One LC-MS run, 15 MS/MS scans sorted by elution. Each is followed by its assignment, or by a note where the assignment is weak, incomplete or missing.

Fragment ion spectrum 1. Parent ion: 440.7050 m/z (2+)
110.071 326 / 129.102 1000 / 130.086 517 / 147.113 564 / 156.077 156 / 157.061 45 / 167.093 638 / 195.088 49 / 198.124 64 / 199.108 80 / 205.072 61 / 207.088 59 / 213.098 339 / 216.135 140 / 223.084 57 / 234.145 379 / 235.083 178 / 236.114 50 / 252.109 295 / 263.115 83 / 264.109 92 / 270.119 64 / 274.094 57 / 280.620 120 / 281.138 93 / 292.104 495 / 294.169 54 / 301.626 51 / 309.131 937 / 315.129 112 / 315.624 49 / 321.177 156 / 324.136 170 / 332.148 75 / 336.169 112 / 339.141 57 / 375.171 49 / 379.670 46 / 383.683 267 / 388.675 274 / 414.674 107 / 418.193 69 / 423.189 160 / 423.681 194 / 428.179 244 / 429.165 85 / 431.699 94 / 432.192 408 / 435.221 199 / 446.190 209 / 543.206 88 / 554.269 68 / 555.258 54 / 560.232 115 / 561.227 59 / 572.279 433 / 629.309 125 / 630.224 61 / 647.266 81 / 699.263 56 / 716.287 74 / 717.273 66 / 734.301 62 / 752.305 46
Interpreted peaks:
mz,ion
147.113,y1 +K
234.145,y2 +S
321.177,y3 +S
435.221,y4 +N
572.279,y5 +H
383.683,y6 2+ +H(+57.02)
309.131,b2 +NH(+57.02)
446.190,b3 +H
560.232,b4 +N
280.620,b4 2+
647.266,b5 +S
324.136,b5 2+
734.301,b6 +S
129.102,y1-H2O
130.086,y1-NH3
216.135,y2-H2O
554.269,y5-H2O
555.258,y5-NH3
375.171,y6-NH3 2+
292.104,b2-NH3
428.179,b3-H2O
429.165,b3-NH3
543.206,b4-NH3
315.129,b5-H2O 2+
315.624,b5-NH3 2+
716.287,b6-H2O
717.273,b6-NH3
281.138,a2
418.193,a3
431.699,precursor-H2O 2+
432.192,precursor-NH3 2+
252.109,HN internal
332.148,H(+57.02)H internal
339.141,HNS internal
110.071,H immonium
Assignment: NH(+57.02)HNSSK (60%) or (+57.02)-NHHNSSK (15%)
The fragments leave the site open.

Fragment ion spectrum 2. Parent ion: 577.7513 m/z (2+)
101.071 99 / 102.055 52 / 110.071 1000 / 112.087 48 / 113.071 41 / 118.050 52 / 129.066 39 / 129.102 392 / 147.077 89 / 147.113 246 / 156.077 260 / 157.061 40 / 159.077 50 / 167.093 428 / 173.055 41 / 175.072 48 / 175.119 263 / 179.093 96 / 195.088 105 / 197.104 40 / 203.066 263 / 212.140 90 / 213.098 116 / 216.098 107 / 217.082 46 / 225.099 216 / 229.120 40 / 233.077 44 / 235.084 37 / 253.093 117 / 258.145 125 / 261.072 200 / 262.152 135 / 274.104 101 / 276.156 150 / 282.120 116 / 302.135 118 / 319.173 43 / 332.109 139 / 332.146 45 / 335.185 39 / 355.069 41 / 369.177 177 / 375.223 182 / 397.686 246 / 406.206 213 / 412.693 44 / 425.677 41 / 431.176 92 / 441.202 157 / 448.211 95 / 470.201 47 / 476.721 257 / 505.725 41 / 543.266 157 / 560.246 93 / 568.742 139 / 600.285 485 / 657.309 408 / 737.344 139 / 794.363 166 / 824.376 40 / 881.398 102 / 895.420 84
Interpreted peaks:
mz,ion
175.119,y1 +R
262.152,y2 +S
319.173,y3 +G
406.206,y4 +S
543.266,y5 +H
600.285,y6 +G
794.363,y7 +H(+57.02)
397.686,y7 2+
881.398,y8 +S
441.202,y8 2+
476.721,y9 2+ +A
203.066,b2 +SD
274.104,b3 +A
175.072,a2
568.742,precursor-H2O 2+
159.077,AS internal
167.093,GH-CO internal
195.088,GH internal
197.104,HS-CO internal
225.099,HS internal
282.120,SH(+57.02) internal
110.071,H immonium
112.087,R-NH3 immonium
Assignment: SDASH(+57.02)GHSGSR (50%) or SDASHGH(+57.02)SGSR (10%) or (+57.02)-SDASHGHSGSR (10%)
The fragments leave the site open.

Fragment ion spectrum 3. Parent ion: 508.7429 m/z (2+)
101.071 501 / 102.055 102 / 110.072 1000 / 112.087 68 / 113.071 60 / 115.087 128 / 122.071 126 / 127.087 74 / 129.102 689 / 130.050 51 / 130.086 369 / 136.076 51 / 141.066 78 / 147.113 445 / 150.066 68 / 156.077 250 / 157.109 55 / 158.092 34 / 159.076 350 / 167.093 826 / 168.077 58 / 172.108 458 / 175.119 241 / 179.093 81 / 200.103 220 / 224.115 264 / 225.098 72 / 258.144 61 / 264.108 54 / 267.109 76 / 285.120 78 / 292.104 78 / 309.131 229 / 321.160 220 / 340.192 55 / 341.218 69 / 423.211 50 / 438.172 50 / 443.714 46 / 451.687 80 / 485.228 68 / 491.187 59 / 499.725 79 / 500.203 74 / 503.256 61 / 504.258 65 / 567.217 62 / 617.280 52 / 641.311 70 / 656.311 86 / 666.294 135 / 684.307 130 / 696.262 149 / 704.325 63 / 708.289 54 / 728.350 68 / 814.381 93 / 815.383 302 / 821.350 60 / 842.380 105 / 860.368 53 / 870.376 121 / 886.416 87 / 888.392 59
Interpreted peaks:
mz,ion
147.113,y1 +K
860.368,y7
423.211,b3 +RHE
684.307,b6 +SSS
870.376,b7 +E(+57.02)
129.102,y1-H2O
130.086,y1-NH3
666.294,b6-H2O
656.311,a6
842.380,a7
102.055,E immonium
110.072,H immonium
112.087,R-NH3 immonium
Assignment: RHESSSE(+57.02)K (85%)
Calculated monoisotopic mass: 1015.4683 Da
Error: +2.9 ppm
Intensity explained: 33%
Bonds covered: 4 of 7
Protein's organism: Homo sapiens

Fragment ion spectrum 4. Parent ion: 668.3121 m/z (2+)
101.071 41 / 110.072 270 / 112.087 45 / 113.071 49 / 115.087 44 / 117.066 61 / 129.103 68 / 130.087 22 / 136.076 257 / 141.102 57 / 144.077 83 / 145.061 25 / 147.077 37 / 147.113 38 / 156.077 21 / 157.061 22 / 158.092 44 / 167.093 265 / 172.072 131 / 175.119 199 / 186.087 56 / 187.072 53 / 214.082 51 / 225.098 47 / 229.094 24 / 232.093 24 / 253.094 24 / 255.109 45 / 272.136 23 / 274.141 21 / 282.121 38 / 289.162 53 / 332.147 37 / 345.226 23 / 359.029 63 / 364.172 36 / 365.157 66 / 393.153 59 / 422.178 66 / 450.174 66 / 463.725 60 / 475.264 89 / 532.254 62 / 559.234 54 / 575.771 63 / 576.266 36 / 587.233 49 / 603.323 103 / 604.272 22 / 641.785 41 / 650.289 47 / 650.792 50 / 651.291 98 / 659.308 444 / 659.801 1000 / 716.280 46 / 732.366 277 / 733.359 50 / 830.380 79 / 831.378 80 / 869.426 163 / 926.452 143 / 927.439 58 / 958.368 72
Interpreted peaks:
mz,ion
175.119,y1 +R
289.162,y2 +N
475.264,y4 +SV
603.323,y5 +Q
732.366,y6 +E
926.452,y7 +H(+57.02)
463.725,y7 2+
532.254,y8 2+ +H
575.771,y9 2+ +S
186.087,b2 +QG
272.136,y2-NH3
255.109,b3-H2O
393.153,b4-NH3
587.233,b5-NH3
716.280,b6-NH3
422.178,b7-H2O 2+
101.071,a1
158.092,a2
659.308,precursor-H2O 2+
659.801,precursor-NH3 2+
117.066,GS-CO internal
145.061,GS internal
225.098,SH internal
282.121,GSH internal
332.147,HH(+57.02) internal
110.072,H immonium
112.087,R-NH3 immonium
Assignment: QGSHH(+57.02)EQSVNR (60%) or QGSH(+57.02)HEQSVNR (10%)
The fragments leave the site open.

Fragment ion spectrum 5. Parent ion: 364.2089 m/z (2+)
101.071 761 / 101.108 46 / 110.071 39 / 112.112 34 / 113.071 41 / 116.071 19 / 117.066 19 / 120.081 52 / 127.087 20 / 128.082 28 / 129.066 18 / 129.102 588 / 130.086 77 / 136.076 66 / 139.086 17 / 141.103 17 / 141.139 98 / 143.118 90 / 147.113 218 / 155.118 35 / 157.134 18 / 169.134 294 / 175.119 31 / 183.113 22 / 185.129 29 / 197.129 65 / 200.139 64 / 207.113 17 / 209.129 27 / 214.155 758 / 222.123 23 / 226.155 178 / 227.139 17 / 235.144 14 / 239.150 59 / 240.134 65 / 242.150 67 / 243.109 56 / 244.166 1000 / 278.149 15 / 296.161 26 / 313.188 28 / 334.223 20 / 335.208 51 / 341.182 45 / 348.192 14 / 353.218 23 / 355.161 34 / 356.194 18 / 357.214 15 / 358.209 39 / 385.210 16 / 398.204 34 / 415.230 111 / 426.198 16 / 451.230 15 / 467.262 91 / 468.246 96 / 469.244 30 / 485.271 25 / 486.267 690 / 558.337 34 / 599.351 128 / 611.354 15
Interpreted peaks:
mz,ion
147.113,y1 +K
244.166,y2 +P
358.209,y3 +N
415.230,y4 +G
486.267,y5 +A
599.351,y6 +L
129.066,b1 +(+57.02)-A
242.150,b2 +L
313.188,b3 +A
129.102,y1-H2O
130.086,y1-NH3
226.155,y2-H2O
227.139,y2-NH3
341.182,y3-NH3
398.204,y4-NH3
469.244,y5-NH3
101.071,a1
214.155,a2
157.134,LA-CO internal
185.129,LA internal
243.109,AGN internal
356.194,LAGN internal
101.108,K immonium
Assignment: (+57.02)-ALAGNPK (90%)
Calculated monoisotopic mass: 726.4024 Da
Error: +1.1 ppm
Intensity explained: 74%
Bonds covered: 6 of 6

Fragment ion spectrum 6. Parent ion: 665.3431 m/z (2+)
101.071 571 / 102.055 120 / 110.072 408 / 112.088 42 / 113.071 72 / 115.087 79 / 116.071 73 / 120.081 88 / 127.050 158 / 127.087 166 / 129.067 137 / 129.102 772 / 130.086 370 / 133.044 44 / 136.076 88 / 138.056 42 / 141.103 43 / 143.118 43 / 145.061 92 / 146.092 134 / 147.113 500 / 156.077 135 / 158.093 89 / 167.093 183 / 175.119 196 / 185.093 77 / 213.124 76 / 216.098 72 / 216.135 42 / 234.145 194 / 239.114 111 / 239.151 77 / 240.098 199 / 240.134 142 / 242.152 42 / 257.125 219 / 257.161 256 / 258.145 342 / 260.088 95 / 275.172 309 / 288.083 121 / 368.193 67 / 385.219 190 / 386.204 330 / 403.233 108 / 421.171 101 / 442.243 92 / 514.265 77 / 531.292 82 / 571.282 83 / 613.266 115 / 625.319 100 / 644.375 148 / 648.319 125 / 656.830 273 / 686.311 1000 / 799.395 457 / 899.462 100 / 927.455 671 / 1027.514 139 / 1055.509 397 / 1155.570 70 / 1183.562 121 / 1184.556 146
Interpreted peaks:
mz,ion
147.113,y1 +K
275.172,y2 +Q
403.233,y3 +Q
531.292,y4 +Q
644.375,y5 +I
442.243,b3 +(+57.02)-RVE
571.282,b4 +E
686.311,b5 +D
799.395,b6 +I
927.455,b7 +Q
1055.509,b8 +Q
1183.562,b9 +Q
129.102,y1-H2O
130.086,y1-NH3
257.161,y2-H2O
258.145,y2-NH3
385.219,y3-H2O
386.204,y3-NH3
514.265,y4-NH3
899.462,a7
1027.514,a8
1155.570,a9
656.830,precursor-NH3 2+
242.152,IQ internal
257.125,QQ internal
101.071,Q immonium
102.055,E immonium
112.088,R-NH3 immonium
1184.556,b9 13C
Assignment: (+57.02)-RVEEDIQQQK (45%) or RVE(+57.02)EDIQQQK (20%) or RVEE(+57.02)DIQQQK (5%)
The fragments leave the site open.

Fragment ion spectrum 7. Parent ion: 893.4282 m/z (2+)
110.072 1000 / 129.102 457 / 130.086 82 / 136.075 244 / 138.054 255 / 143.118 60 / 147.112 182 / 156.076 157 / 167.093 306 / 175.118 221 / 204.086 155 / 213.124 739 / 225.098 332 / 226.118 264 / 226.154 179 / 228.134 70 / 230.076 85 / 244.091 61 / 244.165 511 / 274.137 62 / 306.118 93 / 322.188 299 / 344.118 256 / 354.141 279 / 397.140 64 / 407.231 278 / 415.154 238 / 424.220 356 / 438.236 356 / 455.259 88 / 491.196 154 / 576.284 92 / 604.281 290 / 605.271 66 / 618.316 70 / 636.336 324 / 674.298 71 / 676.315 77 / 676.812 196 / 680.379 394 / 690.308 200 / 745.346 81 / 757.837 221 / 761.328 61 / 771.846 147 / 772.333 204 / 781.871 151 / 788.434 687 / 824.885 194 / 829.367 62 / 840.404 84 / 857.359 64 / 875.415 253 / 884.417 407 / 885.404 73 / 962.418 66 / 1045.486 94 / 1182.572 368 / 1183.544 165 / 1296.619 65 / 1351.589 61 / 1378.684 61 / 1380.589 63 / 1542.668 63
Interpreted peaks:
mz,ion
147.112,y1 +K
244.165,y2 +P
407.231,y3 +Y
1045.486,y9
1182.572,y10 +H
824.885,y14 2+
225.098,b2 +HS
354.141,b3 +E
491.196,b4 +H
604.281,b5 +I
690.308,b12 2+
1542.668,b13 +Y
771.846,b13 2+
129.102,y1-H2O
130.086,y1-NH3
226.154,y2-H2O
576.284,a5
884.417,precursor-H2O 2+
110.072,H immonium
136.075,Y immonium
Assignment: HSEHIHTQAGSH(+57.02)YPK (55%) or HSEHIH(+57.02)TQAGSHYPK (10%)
The fragments leave the site open.

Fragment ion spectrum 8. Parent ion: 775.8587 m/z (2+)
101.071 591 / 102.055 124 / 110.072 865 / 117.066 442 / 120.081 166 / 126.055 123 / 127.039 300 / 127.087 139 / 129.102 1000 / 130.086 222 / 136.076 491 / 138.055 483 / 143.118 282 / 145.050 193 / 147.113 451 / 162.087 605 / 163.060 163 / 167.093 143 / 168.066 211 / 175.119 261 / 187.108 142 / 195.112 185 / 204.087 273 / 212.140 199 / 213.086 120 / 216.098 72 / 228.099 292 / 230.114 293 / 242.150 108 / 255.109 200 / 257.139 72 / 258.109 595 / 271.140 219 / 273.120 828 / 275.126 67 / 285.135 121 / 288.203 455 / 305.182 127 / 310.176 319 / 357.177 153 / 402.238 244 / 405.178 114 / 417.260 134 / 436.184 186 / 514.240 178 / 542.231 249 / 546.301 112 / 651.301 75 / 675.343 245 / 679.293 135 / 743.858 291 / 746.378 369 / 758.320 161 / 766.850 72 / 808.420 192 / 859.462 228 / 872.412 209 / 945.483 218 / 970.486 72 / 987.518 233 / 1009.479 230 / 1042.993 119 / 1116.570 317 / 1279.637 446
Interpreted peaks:
mz,ion
147.113,y1 +K
310.176,y2 +Y
872.412,y7
1009.479,y8 +H
258.109,b2 +(+57.02)-AE
405.178,b3 +F
542.231,b4 +H
679.293,b5 +H
129.102,y1-H2O
130.086,y1-NH3
808.420,y7-CH4SO
945.483,y8-CH4SO
101.071,a1
230.114,a2
514.240,a4
651.301,a5
743.858,precursor-CH4SO 2+
766.850,precursor-H2O 2+
102.055,E immonium
110.072,H immonium
120.081,F immonium
136.076,Y immonium
Assignment: (+57.02)-AEFHHSIM(+15.99)SQYK (65%) or AE(+57.02)FHHSIM(+15.99)SQYK (5%)
The fragments leave the site open.

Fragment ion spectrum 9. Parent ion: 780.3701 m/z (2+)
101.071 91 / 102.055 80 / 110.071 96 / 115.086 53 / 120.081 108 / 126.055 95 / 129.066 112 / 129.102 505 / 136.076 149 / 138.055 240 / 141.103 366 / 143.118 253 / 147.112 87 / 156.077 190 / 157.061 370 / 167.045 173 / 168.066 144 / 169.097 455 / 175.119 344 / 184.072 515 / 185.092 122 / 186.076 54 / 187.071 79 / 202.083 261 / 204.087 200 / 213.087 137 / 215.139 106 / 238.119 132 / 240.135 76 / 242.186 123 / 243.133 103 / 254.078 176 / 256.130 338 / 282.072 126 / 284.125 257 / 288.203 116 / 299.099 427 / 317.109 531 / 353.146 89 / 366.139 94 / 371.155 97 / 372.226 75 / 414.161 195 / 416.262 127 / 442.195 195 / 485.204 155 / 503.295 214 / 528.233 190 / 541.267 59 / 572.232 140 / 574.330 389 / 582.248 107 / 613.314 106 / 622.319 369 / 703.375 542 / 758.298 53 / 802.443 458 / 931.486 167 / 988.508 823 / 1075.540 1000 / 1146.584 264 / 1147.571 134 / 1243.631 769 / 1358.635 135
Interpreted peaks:
mz,ion
175.119,y1 +R
288.203,y2 +L
416.262,y3 +Q
503.295,y4 +S
574.330,y5 +A
703.375,y6 +E
802.443,y7 +V
931.486,y8 +E
988.508,y9 +G
1075.540,y10 +S
1146.584,y11 +A
1243.631,y12 +P
622.319,y12 2+
202.083,b2 +(+57.02)-GS
317.109,b3 +D
414.161,b4 +P
485.204,b5 +A
572.232,b6 +S
758.298,b8 +GE
613.314,y12-H2O 2+
184.072,b2-H2O
299.099,b3-H2O
141.103,PA-CO internal
169.097,PA internal
185.092,DP-CO internal
187.071,GE internal
213.087,DP internal
238.119,PAS-H2O internal
256.130,PAS internal
284.125,DPA internal
371.155,SDPA internal
442.195,PASGE internal
101.071,Q immonium
102.055,E immonium
Assignment: (+57.02)-GSDPASGEVEASQLR (75%)

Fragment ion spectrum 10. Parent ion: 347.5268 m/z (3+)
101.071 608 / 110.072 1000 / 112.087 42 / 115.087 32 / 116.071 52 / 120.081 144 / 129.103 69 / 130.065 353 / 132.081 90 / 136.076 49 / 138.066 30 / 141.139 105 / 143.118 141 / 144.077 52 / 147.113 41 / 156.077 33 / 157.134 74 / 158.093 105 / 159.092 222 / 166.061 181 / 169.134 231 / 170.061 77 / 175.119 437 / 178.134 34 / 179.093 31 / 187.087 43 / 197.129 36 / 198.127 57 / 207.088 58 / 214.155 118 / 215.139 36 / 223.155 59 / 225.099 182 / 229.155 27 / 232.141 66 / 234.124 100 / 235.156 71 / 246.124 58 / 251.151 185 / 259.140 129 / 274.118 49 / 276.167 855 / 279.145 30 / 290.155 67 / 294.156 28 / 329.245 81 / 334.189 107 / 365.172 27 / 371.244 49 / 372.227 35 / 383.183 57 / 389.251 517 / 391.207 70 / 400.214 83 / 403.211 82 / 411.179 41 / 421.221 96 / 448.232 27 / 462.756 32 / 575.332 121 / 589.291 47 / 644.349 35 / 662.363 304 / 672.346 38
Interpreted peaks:
mz,ion
175.119,y1 +R
276.167,y2 +T
389.251,y3 +L
575.332,y4 +W
662.363,y5 +S
400.214,y6 2+ +H
158.093,y1-NH3
259.140,y2-NH3
371.244,y3-H2O
372.227,y3-NH3
644.349,y5-H2O
391.207,y6-H2O 2+
448.232,b4-H2O
101.071,a1
214.155,a2
197.129,LT-H2O internal
207.088,HS-H2O internal
215.139,LT internal
223.155,IH-CO internal
225.099,HS internal
246.124,SW-CO internal
251.151,IH internal
274.118,SW internal
411.179,HSW internal
110.072,H immonium
112.087,R-NH3 immonium
159.092,W immonium
Assignment: (+57.02)-AIHSWLTR (70%)

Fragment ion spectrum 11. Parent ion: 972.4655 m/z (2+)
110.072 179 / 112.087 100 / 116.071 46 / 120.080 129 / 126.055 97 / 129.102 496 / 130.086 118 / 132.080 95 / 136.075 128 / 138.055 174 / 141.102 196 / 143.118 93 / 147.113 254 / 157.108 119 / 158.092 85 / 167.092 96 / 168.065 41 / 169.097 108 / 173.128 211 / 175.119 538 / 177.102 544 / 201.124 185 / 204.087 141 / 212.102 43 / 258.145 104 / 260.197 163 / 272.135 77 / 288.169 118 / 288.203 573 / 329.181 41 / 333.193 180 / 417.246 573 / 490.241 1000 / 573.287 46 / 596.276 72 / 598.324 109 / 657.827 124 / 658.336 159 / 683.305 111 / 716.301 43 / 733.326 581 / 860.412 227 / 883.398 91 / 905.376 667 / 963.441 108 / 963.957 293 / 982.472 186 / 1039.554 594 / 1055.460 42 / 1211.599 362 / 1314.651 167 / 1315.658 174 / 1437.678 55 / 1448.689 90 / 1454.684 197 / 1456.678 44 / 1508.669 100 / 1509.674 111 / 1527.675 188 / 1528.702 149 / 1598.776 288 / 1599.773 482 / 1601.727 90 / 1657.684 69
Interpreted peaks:
mz,ion
175.119,y1 +R
288.203,y2 +L
417.246,y3 +E
1039.554,y9
1211.599,y11 +GD
1454.684,y13 +QD
490.241,b4
733.326,b6 +QD
905.376,b8 +GD
1527.675,b14
157.108,y1-H2O
158.092,y1-NH3
716.301,b6-NH3
1509.674,b14-H2O
963.957,precursor-NH3 2+
173.128,TV-CO internal
201.124,TV internal
110.072,H immonium
112.087,R-NH3 immonium
120.080,F immonium
Assignment: RAFDQDGDGHITVDELR (90%)
Calculated monoisotopic mass: 1942.9133 Da
Error: +1.6 ppm
Intensity explained: 51%
Bonds covered: 6 of 16
Protein's organism: Homo sapiens

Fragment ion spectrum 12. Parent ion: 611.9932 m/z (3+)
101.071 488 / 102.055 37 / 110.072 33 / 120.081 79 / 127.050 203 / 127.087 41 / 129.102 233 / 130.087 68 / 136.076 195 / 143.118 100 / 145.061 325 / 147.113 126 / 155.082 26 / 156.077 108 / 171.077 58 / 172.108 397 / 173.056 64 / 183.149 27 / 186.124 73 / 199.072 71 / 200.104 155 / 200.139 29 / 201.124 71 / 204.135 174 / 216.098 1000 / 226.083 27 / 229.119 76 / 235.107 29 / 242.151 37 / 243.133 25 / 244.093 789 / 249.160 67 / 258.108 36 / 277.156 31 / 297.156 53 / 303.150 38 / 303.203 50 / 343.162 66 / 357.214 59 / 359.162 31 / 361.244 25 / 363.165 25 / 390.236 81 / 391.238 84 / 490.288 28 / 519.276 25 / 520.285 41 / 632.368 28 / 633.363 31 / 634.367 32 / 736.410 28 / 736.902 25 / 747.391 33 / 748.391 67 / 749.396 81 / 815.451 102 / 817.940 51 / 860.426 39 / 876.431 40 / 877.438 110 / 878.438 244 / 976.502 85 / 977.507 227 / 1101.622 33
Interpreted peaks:
mz,ion
147.113,y1 +K
361.244,y3 +TL
490.288,y4 +E
815.451,y7 +PLD
1101.622,y10 +TGK
736.410,y13 2+ +LQE
817.940,y14 2+ +Y
200.104,b2 +(+57.02)-AA
363.165,b3 +Y
129.102,y1-H2O
130.087,y1-NH3
101.071,a1
172.108,a2
102.055,E immonium
136.076,Y immonium
Assignment: (+57.02)-AAYLQETGKPLDETLK (35%)

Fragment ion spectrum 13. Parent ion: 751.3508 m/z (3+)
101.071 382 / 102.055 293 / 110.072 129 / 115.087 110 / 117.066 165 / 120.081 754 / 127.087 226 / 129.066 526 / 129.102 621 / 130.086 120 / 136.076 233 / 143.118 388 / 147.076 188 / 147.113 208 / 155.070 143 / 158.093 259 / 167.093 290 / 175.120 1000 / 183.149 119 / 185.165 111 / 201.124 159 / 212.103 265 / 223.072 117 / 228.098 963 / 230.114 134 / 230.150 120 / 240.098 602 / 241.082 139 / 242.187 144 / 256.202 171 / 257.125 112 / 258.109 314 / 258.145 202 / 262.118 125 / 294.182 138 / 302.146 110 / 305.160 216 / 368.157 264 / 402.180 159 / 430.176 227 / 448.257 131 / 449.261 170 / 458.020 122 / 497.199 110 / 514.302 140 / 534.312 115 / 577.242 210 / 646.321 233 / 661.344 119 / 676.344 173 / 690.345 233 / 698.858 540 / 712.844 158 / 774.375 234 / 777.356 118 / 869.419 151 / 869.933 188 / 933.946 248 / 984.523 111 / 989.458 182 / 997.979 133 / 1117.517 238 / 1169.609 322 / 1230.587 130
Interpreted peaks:
mz,ion
175.120,y1 +R
646.321,y5
774.375,y6 +Q
1117.517,y9 +DEV
1230.587,y10 +I
712.844,y11 2+ +H(+57.02)
777.356,y12 2+ +E
869.419,y14 2+ +AI
933.946,y15 2+ +E
997.979,y16 2+ +Q
258.109,b2 +EQ
158.093,y1-NH3
989.458,y16-NH3 2+
240.098,b2-H2O
241.082,b2-NH3
368.157,b3-H2O
497.199,b4-H2O
102.055,a1
230.114,a2
101.071,Q immonium
110.072,H immonium
Assignment: EQQEAIEH(+57.02)IDEVQNEIDR (90%)
Calculated monoisotopic mass: 2251.0353 Da
Error: -2.1 ppm
Intensity explained: 35%
Bonds covered: 10 of 17

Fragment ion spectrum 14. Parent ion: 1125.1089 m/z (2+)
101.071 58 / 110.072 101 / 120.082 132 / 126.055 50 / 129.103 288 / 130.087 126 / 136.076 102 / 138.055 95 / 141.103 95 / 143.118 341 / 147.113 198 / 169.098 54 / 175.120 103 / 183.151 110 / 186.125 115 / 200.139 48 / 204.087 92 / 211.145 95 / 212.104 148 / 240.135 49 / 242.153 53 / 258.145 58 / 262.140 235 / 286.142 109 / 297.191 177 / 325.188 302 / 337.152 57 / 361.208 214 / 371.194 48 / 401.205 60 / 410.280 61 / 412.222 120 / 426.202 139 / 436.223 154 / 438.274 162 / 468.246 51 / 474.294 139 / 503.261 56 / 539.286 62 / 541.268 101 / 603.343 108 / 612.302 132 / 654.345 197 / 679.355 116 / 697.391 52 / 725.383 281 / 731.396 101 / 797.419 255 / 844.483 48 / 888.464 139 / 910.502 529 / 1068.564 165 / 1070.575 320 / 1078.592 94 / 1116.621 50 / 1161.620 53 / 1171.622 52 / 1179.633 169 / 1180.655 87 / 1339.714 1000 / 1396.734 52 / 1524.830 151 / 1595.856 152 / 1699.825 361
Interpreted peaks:
mz,ion
147.113,y1 +K
262.140,y2 +D
361.208,y3 +V
474.294,y4 +I
603.343,y5 +E
731.396,y6 +Q
844.483,y7 +I
1070.575,y9 +PE
1171.622,y10 +T
1339.714,y12 +PA
1524.830,y13 +K(+57.02)
1595.856,y14 +A
1068.564,y20 2+
211.145,b2 +IP
325.188,b4 +GG
438.274,b5 +L
654.345,b7 +SE
725.383,b8 +A
910.502,b9 +K(+57.02)
1078.592,b11 +PA
1179.633,b12 +T
888.464,b17 2+
129.103,y1-H2O
130.087,y1-NH3
1161.620,b12-H2O
183.151,a2
297.191,a4
410.280,a5
697.391,a8
141.103,PA-CO internal
169.098,PA internal
212.104,PGG internal
240.135,GLS-H2O internal
242.153,IQ internal
258.145,GLS internal
371.194,EIQ internal
401.205,LSEA internal
412.222,PGGLS internal
468.246,PEIQ internal
101.071,Q immonium
Assignment: IPGGLSEAK(+57.02)PATPEIQEIVDK (90%)
Calculated monoisotopic mass: 2248.1951 Da
Error: +3.6 ppm
Intensity explained: 69%
Bonds covered: 16 of 20
Protein's organism: Homo sapiens

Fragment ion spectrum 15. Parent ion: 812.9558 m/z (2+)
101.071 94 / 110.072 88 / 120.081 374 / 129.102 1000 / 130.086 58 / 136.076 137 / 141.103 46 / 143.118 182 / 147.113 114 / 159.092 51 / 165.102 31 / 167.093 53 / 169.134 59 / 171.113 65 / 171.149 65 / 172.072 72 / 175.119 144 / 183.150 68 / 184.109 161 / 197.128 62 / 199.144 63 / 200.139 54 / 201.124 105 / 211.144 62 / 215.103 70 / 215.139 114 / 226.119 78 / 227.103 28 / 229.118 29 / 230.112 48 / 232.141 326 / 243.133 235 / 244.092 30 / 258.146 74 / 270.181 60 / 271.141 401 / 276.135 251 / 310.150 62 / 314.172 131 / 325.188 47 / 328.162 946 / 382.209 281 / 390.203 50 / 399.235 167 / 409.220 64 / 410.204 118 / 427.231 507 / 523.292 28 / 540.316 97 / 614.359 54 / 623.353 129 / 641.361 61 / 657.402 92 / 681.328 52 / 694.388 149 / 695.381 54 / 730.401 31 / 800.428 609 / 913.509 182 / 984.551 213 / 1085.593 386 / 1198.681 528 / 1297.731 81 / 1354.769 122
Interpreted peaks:
mz,ion
175.119,y1 +R
232.141,y2 +G
800.428,y8
913.509,y9 +L
984.551,y10 +A
1085.593,y11 +T
1198.681,y12 +L
1354.769,y14 +GV
271.141,b2 +(+57.02)-VN
328.162,b3 +G
427.231,b4 +V
540.316,b5 +L
641.361,b6 +T
310.150,b3-H2O
409.220,b4-H2O
410.204,b4-NH3
523.292,b5-NH3
623.353,b6-H2O
694.388,b7-H2O
695.381,b7-NH3
129.102,a1
399.235,a4
143.118,VA-CO internal
169.134,PV-CO internal
171.113,VA internal
172.072,NG internal
183.150,LP-CO internal
197.128,PV internal
211.144,LP internal
215.139,LT internal
244.092,ADG internal
258.146,SVA internal
270.181,GVL internal
Assignment: (+57.02)-VNGVLTALPVSVADGR (55%)

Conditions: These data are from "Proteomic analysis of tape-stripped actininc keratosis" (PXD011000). Sample source (organism): Homo sapiens. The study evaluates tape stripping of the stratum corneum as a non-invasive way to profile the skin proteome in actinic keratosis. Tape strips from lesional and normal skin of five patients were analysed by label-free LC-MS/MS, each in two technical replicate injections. Experimental condition: material: skin stratum corneum (tape strip); clinical group: actinic keratosis lesion. The protease used was trypsin. Instrument used: Q Exactive. Fragmentation used: HCD.